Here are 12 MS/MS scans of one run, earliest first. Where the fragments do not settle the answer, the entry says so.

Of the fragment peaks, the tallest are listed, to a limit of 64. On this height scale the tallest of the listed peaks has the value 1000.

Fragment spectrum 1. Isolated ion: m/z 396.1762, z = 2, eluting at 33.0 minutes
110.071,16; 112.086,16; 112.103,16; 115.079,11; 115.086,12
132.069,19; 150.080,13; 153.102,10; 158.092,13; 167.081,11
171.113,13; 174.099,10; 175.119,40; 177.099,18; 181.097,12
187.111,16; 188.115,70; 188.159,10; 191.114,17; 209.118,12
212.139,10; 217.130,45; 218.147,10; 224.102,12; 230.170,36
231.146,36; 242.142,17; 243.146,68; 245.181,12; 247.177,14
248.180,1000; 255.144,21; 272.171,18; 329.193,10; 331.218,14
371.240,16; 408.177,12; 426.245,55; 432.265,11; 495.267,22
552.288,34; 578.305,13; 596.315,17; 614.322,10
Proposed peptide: (ac)-T(ph)APAGPR
Posterior probability: 35%
Close rivals: none found
Peak identities:
110.071,16 "n/a"; 112.086,16 "immonium R-17"; 112.103,16 "n/a"; 115.079,11 "n/a"; 115.086,12 "n/a"
132.069,19 "n/a"; 150.080,13 "n/a"; 153.102,10 "n/a"; 158.092,13 "y1-17"; 167.081,11 "n/a"
171.113,13 "n/a"; 174.099,10 "n/a"; 175.119,40 "y1"; 177.099,18 "n/a"; 181.097,12 "n/a"
187.111,16 "n/a"; 188.115,70 "n/a"; 188.159,10 "n/a"; 191.114,17 "n/a"; 209.118,12 "n/a"
212.139,10 "n/a"; 217.130,45 "n/a"; 218.147,10 "n/a"; 224.102,12 "n/a"; 230.170,36 "n/a"
231.146,36 "n/a"; 242.142,17 "n/a"; 243.146,68 "n/a"; 245.181,12 "n/a"; 247.177,14 "n/a"
248.180,1000 "n/a"; 255.144,21 "y2-17"; 272.171,18 "y2"; 329.193,10 "y3"; 331.218,14 "n/a"
371.240,16 "n/a"; 408.177,12 "n/a"; 426.245,55 "n/a"; 432.265,11 "n/a"; 495.267,22 "n/a"
552.288,34 "n/a"; 578.305,13 "n/a"; 596.315,17 "n/a"; 614.322,10 "n/a"

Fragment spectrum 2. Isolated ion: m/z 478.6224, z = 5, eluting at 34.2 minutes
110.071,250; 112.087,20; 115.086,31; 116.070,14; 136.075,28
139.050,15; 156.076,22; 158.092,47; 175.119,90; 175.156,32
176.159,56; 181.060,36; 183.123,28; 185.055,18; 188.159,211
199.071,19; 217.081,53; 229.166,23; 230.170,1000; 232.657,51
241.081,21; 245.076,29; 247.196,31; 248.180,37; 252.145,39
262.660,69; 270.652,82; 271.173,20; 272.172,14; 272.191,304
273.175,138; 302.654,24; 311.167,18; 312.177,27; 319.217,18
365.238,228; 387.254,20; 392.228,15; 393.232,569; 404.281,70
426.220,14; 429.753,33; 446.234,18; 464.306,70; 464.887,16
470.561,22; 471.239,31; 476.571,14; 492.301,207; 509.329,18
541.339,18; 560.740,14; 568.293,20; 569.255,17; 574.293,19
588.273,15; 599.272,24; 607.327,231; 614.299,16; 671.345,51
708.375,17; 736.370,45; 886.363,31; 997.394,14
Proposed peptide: (tmt)-YVDTYK(tmt)Y(ph)LEEEY(ph)R
Posterior probability: 60%
Close rivals: (tmt)-YVDTY(ph)K(tmt)YLEEEY(ph)R, probability 25%; (tmt)-YVDTY(ph)K(tmt)Y(ph)LEEEYR, probability 10%
The doubt is over which residue is modified.
Protein's organism: Homo sapiens
Peak identities (top candidate):
110.071,250 "n/a"; 112.087,20 "immonium R-17"; 115.086,31 "n/a"; 116.070,14 "n/a"; 136.075,28 "immonium Y"
139.050,15 "n/a"; 156.076,22 "n/a"; 158.092,47 "y1-17"; 175.119,90 "y1"; 175.156,32 "n/a"
176.159,56 "n/a"; 181.060,36 "n/a"; 183.123,28 "n/a"; 185.055,18 "n/a"; 188.159,211 "n/a"
199.071,19 "n/a"; 217.081,53 "n/a"; 229.166,23 "n/a"; 230.170,1000 "tag ion"; 232.657,51 "n/a"
241.081,21 "n/a"; 245.076,29 "n/a"; 247.196,31 "n/a"; 248.180,37 "n/a"; 252.145,39 "n/a"
262.660,69 "n/a"; 270.652,82 "n/a"; 271.173,20 "n/a"; 272.172,14 "n/a"; 272.191,304 "n/a"
273.175,138 "n/a"; 302.654,24 "n/a"; 311.167,18 "n/a"; 312.177,27 "n/a"; 319.217,18 "n/a"
365.238,228 "a1"; 387.254,20 "n/a"; 392.228,15 "n/a"; 393.232,569 "b1"; 404.281,70 "n/a"
426.220,14 "n/a"; 429.753,33 "n/a"; 446.234,18 "n/a"; 464.306,70 "a2"; 464.887,16 "n/a"
470.561,22 "n/a"; 471.239,31 "n/a"; 476.571,14 "n/a"; 492.301,207 "b2"; 509.329,18 "n/a"
541.339,18 "n/a"; 560.740,14 "n/a"; 568.293,20 "n/a"; 569.255,17 "n/a"; 574.293,19 "n/a"
588.273,15 "n/a"; 599.272,24 "n/a"; 607.327,231 "b3"; 614.299,16 "n/a"; 671.345,51 "n/a"
708.375,17 "b4"; 736.370,45 "b7^2"; 886.363,31 "n/a"; 997.394,14 "n/a"

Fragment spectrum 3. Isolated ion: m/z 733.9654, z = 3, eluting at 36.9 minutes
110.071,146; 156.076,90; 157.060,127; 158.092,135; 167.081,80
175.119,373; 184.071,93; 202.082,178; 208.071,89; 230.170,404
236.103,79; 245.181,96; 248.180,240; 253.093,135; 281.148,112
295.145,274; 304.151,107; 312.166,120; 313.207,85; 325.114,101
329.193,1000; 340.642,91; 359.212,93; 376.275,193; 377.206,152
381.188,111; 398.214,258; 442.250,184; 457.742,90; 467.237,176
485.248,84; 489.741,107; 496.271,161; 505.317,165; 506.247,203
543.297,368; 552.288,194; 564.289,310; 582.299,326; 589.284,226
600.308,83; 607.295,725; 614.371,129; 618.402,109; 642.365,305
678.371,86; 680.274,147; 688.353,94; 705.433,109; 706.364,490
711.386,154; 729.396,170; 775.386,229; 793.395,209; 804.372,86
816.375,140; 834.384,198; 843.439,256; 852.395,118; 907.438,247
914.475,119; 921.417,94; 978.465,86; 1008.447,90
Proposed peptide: (tmt)-M(ox)ETVSNASSS(ph)SNPSS(ph)PGR
Posterior probability: 30%
Close rivals: (tmt)-M(ox)ETVSNASS(ph)SSNPSS(ph)PGR, probability 25%; (tmt)-M(ox)ETVSNASSSS(ph)NPSS(ph)PGR, probability 25%; (tmt)-M(ox)ETVSNAS(ph)SSSNPSS(ph)PGR, probability 15%
The doubt is over which residue is modified.
Protein's organism: Homo sapiens
Peak identities (top candidate):
110.071,146 "n/a"; 156.076,90 "n/a"; 157.060,127 "n/a"; 158.092,135 "y1-17"; 167.081,80 "n/a"
175.119,373 "y1"; 184.071,93 "int. SN-18"; 202.082,178 "int. SN"; 208.071,89 "n/a"; 230.170,404 "tag ion"
236.103,79 "n/a"; 245.181,96 "n/a"; 248.180,240 "n/a"; 253.093,135 "n/a"; 281.148,112 "n/a"
295.145,274 "n/a"; 304.151,107 "n/a"; 312.166,120 "y3-17"; 313.207,85 "n/a"; 325.114,101 "n/a"
329.193,1000 "y3"; 340.642,91 "y6^2"; 359.212,93 "n/a"; 376.275,193 "n/a"; 377.206,152 "b1"
381.188,111 "n/a"; 398.214,258 "y4-98"; 442.250,184 "b2-64"; 457.742,90 "n/a"; 467.237,176 "n/a"
485.248,84 "y5-98"; 489.741,107 "n/a"; 496.271,161 "n/a"; 505.317,165 "n/a"; 506.247,203 "b2"
543.297,368 "b3-64"; 552.288,194 "n/a"; 564.289,310 "n/a"; 582.299,326 "y6-98"; 589.284,226 "b3-18"
600.308,83 "n/a"; 607.295,725 "b3"; 614.371,129 "n/a"; 618.402,109 "n/a"; 642.365,305 "b4-64"
678.371,86 "a4"; 680.274,147 "y6"; 688.353,94 "b4-18"; 705.433,109 "n/a"; 706.364,490 "b4"
711.386,154 "n/a"; 729.396,170 "b5-64"; 775.386,229 "b5-18"; 793.395,209 "b5"; 804.372,86 "n/a"
816.375,140 "n/a"; 834.384,198 "n/a"; 843.439,256 "b6-64"; 852.395,118 "n/a"; 907.438,247 "b6"
914.475,119 "b7-64"; 921.417,94 "n/a"; 978.465,86 "n/a"; 1008.447,90 "n/a"

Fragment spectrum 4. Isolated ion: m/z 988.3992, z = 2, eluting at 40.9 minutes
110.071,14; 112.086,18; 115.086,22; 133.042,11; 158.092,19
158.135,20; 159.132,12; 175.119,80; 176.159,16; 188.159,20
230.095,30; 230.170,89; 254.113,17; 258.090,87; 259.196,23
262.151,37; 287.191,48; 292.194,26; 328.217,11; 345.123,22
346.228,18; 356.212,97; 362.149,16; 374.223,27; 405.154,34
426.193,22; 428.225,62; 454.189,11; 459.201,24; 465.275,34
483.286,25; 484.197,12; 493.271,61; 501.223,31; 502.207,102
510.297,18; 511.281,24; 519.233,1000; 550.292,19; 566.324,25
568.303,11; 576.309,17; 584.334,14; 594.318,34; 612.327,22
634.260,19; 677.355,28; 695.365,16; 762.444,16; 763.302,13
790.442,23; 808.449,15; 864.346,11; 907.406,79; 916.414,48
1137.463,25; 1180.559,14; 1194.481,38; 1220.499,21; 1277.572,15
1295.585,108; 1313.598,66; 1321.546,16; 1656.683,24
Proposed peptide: (tmt)-GSHT(ph)M(ox)LC(cam)TEDPC(cam)SR
Posterior probability: 65%
Close rivals: (tmt)-GS(ph)HTM(ox)LC(cam)TEDPC(cam)SR, probability 30%
The doubt is over which residue is modified.
Protein's organism: Homo sapiens
Peak identities (top candidate):
110.071,14 "immonium H"; 112.086,18 "immonium R-17"; 115.086,22 "n/a"; 133.042,11 "immonium C(cam)"; 158.092,19 "y1-17"
158.135,20 "n/a"; 159.132,12 "n/a"; 175.119,80 "y1"; 176.159,16 "n/a"; 188.159,20 "n/a"
230.095,30 "int. PC(cam)-28"; 230.170,89 "tag ion"; 254.113,17 "n/a"; 258.090,87 "int. PC(cam)"; 259.196,23 "a1"
262.151,37 "y2"; 287.191,48 "b1"; 292.194,26 "n/a"; 328.217,11 "n/a"; 345.123,22 "int. PC(cam)S"
346.228,18 "a2"; 356.212,97 "b2-18"; 362.149,16 "n/a"; 374.223,27 "b2"; 405.154,34 "y3-17"
426.193,22 "n/a"; 428.225,62 "n/a"; 454.189,11 "n/a"; 459.201,24 "n/a"; 465.275,34 "n/a"
483.286,25 "a3"; 484.197,12 "n/a"; 493.271,61 "b3-18"; 501.223,31 "y4-18"; 502.207,102 "y4-17"
510.297,18 "n/a"; 511.281,24 "b3"; 519.233,1000 "y4"; 550.292,19 "n/a"; 566.324,25 "n/a"
568.303,11 "n/a"; 576.309,17 "n/a"; 584.334,14 "n/a"; 594.318,34 "b4-98"; 612.327,22 "n/a"
634.260,19 "y5"; 677.355,28 "n/a"; 695.365,16 "n/a"; 762.444,16 "n/a"; 763.302,13 "y6"
790.442,23 "n/a"; 808.449,15 "n/a"; 864.346,11 "y7"; 907.406,79 "n/a"; 916.414,48 "n/a"
1137.463,25 "y9"; 1180.559,14 "n/a"; 1194.481,38 "n/a"; 1220.499,21 "y10-64"; 1277.572,15 "n/a"
1295.585,108 "n/a"; 1313.598,66 "n/a"; 1321.546,16 "n/a"; 1656.683,24 "n/a"

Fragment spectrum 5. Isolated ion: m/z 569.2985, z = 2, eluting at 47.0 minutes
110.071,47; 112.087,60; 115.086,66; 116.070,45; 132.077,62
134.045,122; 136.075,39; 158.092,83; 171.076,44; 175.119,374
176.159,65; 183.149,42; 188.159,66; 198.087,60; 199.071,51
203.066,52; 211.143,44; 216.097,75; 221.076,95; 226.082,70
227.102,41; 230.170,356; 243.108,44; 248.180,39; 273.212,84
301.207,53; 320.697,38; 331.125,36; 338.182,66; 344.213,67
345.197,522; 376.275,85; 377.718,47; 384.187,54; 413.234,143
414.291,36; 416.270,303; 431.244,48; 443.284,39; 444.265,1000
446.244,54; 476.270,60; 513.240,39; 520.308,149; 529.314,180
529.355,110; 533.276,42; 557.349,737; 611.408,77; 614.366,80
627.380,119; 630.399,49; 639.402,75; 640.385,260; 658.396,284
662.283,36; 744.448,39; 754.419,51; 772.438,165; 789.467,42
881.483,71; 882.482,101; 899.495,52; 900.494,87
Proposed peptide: (tmt)-AIGS(ph)VPER
Posterior probability: 50%
Close rivals: none found
Peak identities:
110.071,47 "n/a"; 112.087,60 "immonium R-17"; 115.086,66 "n/a"; 116.070,45 "n/a"; 132.077,62 "n/a"
134.045,122 "n/a"; 136.075,39 "n/a"; 158.092,83 "y1-17"; 171.076,44 "n/a"; 175.119,374 "y1"
176.159,65 "n/a"; 183.149,42 "n/a"; 188.159,66 "n/a"; 198.087,60 "n/a"; 199.071,51 "n/a"
203.066,52 "n/a"; 211.143,44 "n/a"; 216.097,75 "n/a"; 221.076,95 "n/a"; 226.082,70 "n/a"
227.102,41 "n/a"; 230.170,356 "tag ion"; 243.108,44 "n/a"; 248.180,39 "n/a"; 273.212,84 "a1"
301.207,53 "b1"; 320.697,38 "n/a"; 331.125,36 "n/a"; 338.182,66 "n/a"; 344.213,67 "n/a"
345.197,522 "n/a"; 376.275,85 "n/a"; 377.718,47 "n/a"; 384.187,54 "y3-17"; 413.234,143 "n/a"
414.291,36 "b2"; 416.270,303 "n/a"; 431.244,48 "n/a"; 443.284,39 "n/a"; 444.265,1000 "n/a"
446.244,54 "n/a"; 476.270,60 "n/a"; 513.240,39 "n/a"; 520.308,149 "prec-98^2"; 529.314,180 "n/a"
529.355,110 "n/a"; 533.276,42 "n/a"; 557.349,737 "n/a"; 611.408,77 "n/a"; 614.366,80 "n/a"
627.380,119 "n/a"; 630.399,49 "n/a"; 639.402,75 "b5-98"; 640.385,260 "n/a"; 658.396,284 "n/a"
662.283,36 "n/a"; 744.448,39 "n/a"; 754.419,51 "n/a"; 772.438,165 "n/a"; 789.467,42 "n/a"
881.483,71 "n/a"; 882.482,101 "n/a"; 899.495,52 "n/a"; 900.494,87 "n/a"

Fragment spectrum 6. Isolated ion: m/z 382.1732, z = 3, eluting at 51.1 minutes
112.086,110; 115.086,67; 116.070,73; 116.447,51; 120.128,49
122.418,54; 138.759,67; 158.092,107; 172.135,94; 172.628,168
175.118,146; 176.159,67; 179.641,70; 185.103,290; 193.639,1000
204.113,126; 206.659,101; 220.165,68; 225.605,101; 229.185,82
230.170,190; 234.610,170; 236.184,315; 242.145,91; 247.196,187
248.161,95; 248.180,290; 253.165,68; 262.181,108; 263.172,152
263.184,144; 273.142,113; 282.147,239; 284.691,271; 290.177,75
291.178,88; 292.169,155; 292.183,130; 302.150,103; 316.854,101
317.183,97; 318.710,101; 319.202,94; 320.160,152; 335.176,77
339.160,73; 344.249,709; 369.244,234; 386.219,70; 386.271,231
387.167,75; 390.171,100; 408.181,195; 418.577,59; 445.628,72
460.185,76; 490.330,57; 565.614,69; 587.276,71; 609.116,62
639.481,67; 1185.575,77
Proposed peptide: no peptide assigned

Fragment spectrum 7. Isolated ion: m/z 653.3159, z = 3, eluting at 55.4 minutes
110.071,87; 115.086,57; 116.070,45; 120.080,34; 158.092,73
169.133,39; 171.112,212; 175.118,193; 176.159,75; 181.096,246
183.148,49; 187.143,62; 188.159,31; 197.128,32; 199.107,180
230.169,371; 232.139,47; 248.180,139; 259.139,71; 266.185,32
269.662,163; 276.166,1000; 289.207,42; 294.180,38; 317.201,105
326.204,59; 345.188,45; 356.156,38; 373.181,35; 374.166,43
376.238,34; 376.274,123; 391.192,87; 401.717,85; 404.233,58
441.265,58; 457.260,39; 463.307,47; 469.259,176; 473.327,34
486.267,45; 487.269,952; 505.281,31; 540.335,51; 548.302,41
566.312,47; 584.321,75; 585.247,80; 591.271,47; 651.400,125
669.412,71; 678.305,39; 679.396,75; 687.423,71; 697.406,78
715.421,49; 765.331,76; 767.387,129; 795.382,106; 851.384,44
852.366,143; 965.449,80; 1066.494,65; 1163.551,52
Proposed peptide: none found

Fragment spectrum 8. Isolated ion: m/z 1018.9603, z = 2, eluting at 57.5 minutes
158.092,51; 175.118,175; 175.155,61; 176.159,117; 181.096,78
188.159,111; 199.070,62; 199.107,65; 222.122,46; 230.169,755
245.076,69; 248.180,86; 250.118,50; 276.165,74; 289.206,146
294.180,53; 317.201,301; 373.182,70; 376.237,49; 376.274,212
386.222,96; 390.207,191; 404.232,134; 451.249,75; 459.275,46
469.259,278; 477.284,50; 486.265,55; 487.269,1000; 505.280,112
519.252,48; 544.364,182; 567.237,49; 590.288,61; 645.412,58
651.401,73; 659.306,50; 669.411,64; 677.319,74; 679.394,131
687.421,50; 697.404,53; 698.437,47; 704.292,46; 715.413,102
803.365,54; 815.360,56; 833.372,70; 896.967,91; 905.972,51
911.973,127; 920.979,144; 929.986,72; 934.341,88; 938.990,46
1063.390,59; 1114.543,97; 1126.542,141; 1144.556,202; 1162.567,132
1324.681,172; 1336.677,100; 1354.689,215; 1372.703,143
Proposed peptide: (tmt)-SST(ph)PLPTISS(ph)SAENTR
Posterior probability: 35%
Close rivals: (tmt)-SST(ph)PLPTIS(ph)SSAENTR, probability 30%; (tmt)-SST(ph)PLPTISSS(ph)AENTR, probability 20%
The doubt is over which residue is modified.
Protein's organism: Homo sapiens
Peak identities (top candidate):
158.092,51 "y1-17"; 175.118,175 "y1"; 175.155,61 "n/a"; 176.159,117 "n/a"; 181.096,78 "n/a"
188.159,111 "n/a"; 199.070,62 "n/a"; 199.107,65 "n/a"; 222.122,46 "n/a"; 230.169,755 "tag ion"
245.076,69 "n/a"; 248.180,86 "n/a"; 250.118,50 "n/a"; 276.165,74 "y2"; 289.206,146 "a1"
294.180,53 "n/a"; 317.201,301 "b1"; 373.182,70 "y3-17"; 376.237,49 "a2"; 376.274,212 "n/a"
386.222,96 "b2-18"; 390.207,191 "y3"; 404.232,134 "b2"; 451.249,75 "n/a"; 459.275,46 "n/a"
469.259,278 "n/a"; 477.284,50 "n/a"; 486.265,55 "n/a"; 487.269,1000 "b3-98"; 505.280,112 "n/a"
519.252,48 "y4"; 544.364,182 "n/a"; 567.237,49 "b3-18"; 590.288,61 "y5"; 645.412,58 "n/a"
651.401,73 "n/a"; 659.306,50 "y6-18"; 669.411,64 "n/a"; 677.319,74 "y6"; 679.394,131 "n/a"
687.421,50 "n/a"; 697.404,53 "b5-98"; 698.437,47 "n/a"; 704.292,46 "n/a"; 715.413,102 "n/a"
803.365,54 "n/a"; 815.360,56 "n/a"; 833.372,70 "y8-98"; 896.967,91 "n/a"; 905.972,51 "n/a"
911.973,127 "n/a"; 920.979,144 "n/a"; 929.986,72 "n/a"; 934.341,88 "n/a"; 938.990,46 "n/a"
1063.390,59 "n/a"; 1114.543,97 "n/a"; 1126.542,141 "n/a"; 1144.556,202 "y11-98"; 1162.567,132 "n/a"
1324.681,172 "n/a"; 1336.677,100 "n/a"; 1354.689,215 "y13-98"; 1372.703,143 "n/a"

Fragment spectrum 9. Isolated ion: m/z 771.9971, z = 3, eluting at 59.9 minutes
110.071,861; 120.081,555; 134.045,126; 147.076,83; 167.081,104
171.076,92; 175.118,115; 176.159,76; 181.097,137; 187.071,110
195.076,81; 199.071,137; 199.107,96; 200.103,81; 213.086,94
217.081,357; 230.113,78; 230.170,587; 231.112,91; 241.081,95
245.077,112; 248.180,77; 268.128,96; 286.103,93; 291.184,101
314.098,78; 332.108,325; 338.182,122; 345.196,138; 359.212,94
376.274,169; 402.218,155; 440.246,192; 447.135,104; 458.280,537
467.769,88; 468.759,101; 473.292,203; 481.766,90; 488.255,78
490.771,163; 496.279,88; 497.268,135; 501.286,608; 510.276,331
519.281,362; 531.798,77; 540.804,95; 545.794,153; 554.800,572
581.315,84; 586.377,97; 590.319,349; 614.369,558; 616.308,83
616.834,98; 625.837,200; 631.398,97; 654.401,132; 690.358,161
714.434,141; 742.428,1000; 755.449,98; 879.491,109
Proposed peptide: unassigned

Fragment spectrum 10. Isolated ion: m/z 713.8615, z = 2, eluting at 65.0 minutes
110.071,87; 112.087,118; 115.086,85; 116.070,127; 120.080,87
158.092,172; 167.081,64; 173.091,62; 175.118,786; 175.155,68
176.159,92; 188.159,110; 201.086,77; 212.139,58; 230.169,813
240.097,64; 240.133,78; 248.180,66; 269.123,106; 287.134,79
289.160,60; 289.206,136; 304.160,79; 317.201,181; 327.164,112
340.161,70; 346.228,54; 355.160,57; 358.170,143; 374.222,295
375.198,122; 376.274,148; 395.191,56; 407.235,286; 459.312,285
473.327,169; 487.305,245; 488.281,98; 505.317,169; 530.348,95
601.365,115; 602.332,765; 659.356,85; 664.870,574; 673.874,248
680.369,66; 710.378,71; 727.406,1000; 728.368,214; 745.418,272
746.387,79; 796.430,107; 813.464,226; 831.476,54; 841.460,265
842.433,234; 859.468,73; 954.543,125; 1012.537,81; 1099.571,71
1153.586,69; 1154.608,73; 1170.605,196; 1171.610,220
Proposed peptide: (tmt)-SLS(ph)LLDAENR
Posterior probability: 40%
Close rivals: none found
Peak identities:
110.071,87 "n/a"; 112.087,118 "immonium R-17"; 115.086,85 "n/a"; 116.070,127 "n/a"; 120.080,87 "n/a"
158.092,172 "y1-17"; 167.081,64 "n/a"; 173.091,62 "n/a"; 175.118,786 "y1"; 175.155,68 "n/a"
176.159,92 "n/a"; 188.159,110 "n/a"; 201.086,77 "n/a"; 212.139,58 "n/a"; 230.169,813 "tag ion"
240.097,64 "n/a"; 240.133,78 "n/a"; 248.180,66 "n/a"; 269.123,106 "n/a"; 287.134,79 "n/a"
289.160,60 "y2"; 289.206,136 "a1"; 304.160,79 "n/a"; 317.201,181 "b1"; 327.164,112 "n/a"
340.161,70 "n/a"; 346.228,54 "n/a"; 355.160,57 "n/a"; 358.170,143 "n/a"; 374.222,295 "n/a"
375.198,122 "n/a"; 376.274,148 "n/a"; 395.191,56 "n/a"; 407.235,286 "n/a"; 459.312,285 "n/a"
473.327,169 "n/a"; 487.305,245 "n/a"; 488.281,98 "n/a"; 505.317,169 "n/a"; 530.348,95 "n/a"
601.365,115 "n/a"; 602.332,765 "n/a"; 659.356,85 "n/a"; 664.870,574 "prec-98^2"; 673.874,248 "n/a"
680.369,66 "n/a"; 710.378,71 "b4"; 727.406,1000 "n/a"; 728.368,214 "n/a"; 745.418,272 "n/a"
746.387,79 "n/a"; 796.430,107 "n/a"; 813.464,226 "n/a"; 831.476,54 "n/a"; 841.460,265 "n/a"
842.433,234 "n/a"; 859.468,73 "n/a"; 954.543,125 "n/a"; 1012.537,81 "y9-98"; 1099.571,71 "n/a"
1153.586,69 "n/a"; 1154.608,73 "b9-98"; 1170.605,196 "n/a"; 1171.610,220 "n/a"

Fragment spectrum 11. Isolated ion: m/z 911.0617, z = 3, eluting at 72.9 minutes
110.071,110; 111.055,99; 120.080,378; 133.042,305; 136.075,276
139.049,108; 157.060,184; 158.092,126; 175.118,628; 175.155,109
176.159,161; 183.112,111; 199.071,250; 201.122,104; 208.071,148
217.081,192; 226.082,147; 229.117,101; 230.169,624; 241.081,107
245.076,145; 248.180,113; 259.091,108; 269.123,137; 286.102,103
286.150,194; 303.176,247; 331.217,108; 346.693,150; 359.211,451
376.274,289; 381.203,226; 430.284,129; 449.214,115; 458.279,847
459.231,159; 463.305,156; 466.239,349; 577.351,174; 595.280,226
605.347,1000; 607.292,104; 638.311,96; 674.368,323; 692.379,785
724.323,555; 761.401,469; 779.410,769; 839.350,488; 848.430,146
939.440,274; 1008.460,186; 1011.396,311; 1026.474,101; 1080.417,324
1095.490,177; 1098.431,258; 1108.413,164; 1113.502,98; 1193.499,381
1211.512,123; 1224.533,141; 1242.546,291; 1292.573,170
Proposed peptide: (tmt)-EVFSSC(cam)SSEVVLS(ph)GDDEEYQR
Posterior probability: 99%
Close rivals: none found
Modified residues: a TMT 6/10/11-plex tag on the N-terminus, carbamidomethylation on C6 and phosphorylation on S13
Precursor error: +2.3 ppm
Protein's organism: Homo sapiens
Peak identities:
110.071,110 "n/a"; 111.055,99 "n/a"; 120.080,378 "immonium F"; 133.042,305 "immonium C(cam)"; 136.075,276 "immonium Y"
139.049,108 "n/a"; 157.060,184 "n/a"; 158.092,126 "y1-17"; 175.118,628 "y1"; 175.155,109 "n/a"
176.159,161 "n/a"; 183.112,111 "n/a"; 199.071,250 "int. SE-18"; 201.122,104 "int. EV-28"; 208.071,148 "n/a"
217.081,192 "int. SE"; 226.082,147 "n/a"; 229.117,101 "int. EV"; 230.169,624 "tag ion"; 241.081,107 "int. EE-18"
245.076,145 "int. DE"; 248.180,113 "n/a"; 259.091,108 "int. EE"; 269.123,137 "n/a"; 286.102,103 "n/a"
286.150,194 "y2-17"; 303.176,247 "y2"; 331.217,108 "a1"; 346.693,150 "n/a"; 359.211,451 "b1"
376.274,289 "n/a"; 381.203,226 "n/a"; 430.284,129 "a2"; 449.214,115 "y3-17"; 458.279,847 "b2"
459.231,159 "n/a"; 463.305,156 "n/a"; 466.239,349 "y3"; 577.351,174 "a3"; 595.280,226 "y4"
605.347,1000 "b3"; 607.292,104 "n/a"; 638.311,96 "n/a"; 674.368,323 "b4-18"; 692.379,785 "b4"
724.323,555 "y5"; 761.401,469 "b5-18"; 779.410,769 "b5"; 839.350,488 "y6"; 848.430,146 "n/a"
939.440,274 "b6"; 1008.460,186 "b7-18"; 1011.396,311 "y8"; 1026.474,101 "b7"; 1080.417,324 "y9-98"
1095.490,177 "b8-18"; 1098.431,258 "n/a"; 1108.413,164 "n/a"; 1113.502,98 "b8"; 1193.499,381 "y10-98"
1211.512,123 "n/a"; 1224.533,141 "b9-18"; 1242.546,291 "b9"; 1292.573,170 "y11-98"

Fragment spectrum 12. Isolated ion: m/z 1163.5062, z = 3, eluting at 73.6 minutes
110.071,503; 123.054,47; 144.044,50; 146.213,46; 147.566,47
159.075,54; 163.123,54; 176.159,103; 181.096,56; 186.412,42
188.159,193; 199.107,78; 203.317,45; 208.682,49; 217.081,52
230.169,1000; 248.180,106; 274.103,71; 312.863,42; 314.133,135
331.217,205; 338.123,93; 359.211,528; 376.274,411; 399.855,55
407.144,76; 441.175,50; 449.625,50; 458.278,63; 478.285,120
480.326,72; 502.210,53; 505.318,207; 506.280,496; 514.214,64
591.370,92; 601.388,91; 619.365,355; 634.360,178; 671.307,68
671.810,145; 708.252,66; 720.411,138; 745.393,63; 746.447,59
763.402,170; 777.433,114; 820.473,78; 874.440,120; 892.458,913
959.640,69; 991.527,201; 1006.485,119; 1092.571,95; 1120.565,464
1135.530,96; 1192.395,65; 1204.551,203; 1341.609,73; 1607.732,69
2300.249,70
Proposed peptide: none found

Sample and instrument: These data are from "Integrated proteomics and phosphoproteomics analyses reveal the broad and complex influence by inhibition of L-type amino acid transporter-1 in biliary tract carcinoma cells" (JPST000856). Derived from Homo sapiens. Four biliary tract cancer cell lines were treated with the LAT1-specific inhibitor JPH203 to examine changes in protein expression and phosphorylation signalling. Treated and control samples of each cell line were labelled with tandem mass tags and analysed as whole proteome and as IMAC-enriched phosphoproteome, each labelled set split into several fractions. Sample conditions: strain: KKU-213; material: biliary tract cancer cells; extract: IMAC phosphopeptide enrichment. The peptides result from digestion with trypsin. Instrument | Q Exactive.